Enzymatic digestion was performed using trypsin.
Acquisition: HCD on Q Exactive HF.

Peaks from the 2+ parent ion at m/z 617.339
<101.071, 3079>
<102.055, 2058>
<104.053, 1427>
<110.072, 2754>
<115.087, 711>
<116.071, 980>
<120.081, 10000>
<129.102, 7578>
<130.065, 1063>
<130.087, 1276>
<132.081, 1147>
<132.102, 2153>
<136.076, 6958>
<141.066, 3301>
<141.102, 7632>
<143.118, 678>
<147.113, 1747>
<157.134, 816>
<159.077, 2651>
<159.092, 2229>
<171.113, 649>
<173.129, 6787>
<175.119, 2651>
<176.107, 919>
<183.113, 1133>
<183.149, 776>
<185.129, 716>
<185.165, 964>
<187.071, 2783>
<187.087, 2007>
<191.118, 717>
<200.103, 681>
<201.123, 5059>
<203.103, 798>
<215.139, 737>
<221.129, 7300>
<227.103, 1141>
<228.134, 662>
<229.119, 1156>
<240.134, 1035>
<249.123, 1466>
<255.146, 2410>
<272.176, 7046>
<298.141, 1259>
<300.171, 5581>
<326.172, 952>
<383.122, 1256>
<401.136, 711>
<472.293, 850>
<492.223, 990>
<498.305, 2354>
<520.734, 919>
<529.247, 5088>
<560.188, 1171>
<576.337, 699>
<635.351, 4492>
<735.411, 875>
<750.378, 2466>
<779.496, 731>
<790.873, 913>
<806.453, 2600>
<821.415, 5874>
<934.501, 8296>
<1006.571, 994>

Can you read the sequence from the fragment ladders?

Precursor neutral mass is 1232.663 Da (m/z 617.339, charge state 2+).

Reading the y ions from the C-terminus, with water plus a proton (19.018) as the start:
y1 175.119: +156.101 = R
y2 272.176: +97.057 = P
y4 472.293: +200.117 = possibly L/I + S, or T + V
y5 635.351: +163.058 = Y
y6 750.378: +115.027 = D
y7 821.415: +71.037 = A
y8 934.501: +113.086 = L/I
Final y -> MH+: 299.17 = possibly L/I + W

These singly charged ions give only part of the sequence: [299.17]LADY[200.117]PR. Mass does not tell L from I, so L stands for either.

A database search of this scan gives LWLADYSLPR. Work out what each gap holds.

- LW: calculated 299.163, observed 299.17
- SL: calculated 200.116, observed 200.117
Its calculated mass is 1232.655 Da, and the precursor gives 1232.663.

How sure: firm, 99%
Peaks accounted for: 934.501 [y(8)] | 272.176 [y(2)] | 136.076 [immonium Y] | 821.415 [y(7)] | 300.171 [b(2)] | 635.351 [y(5)] | 175.119 [y(1)] | 750.378 [y(6)] | 255.146 [y(2)-NH3] | 159.092 [immonium W] | 472.293 [y(4)]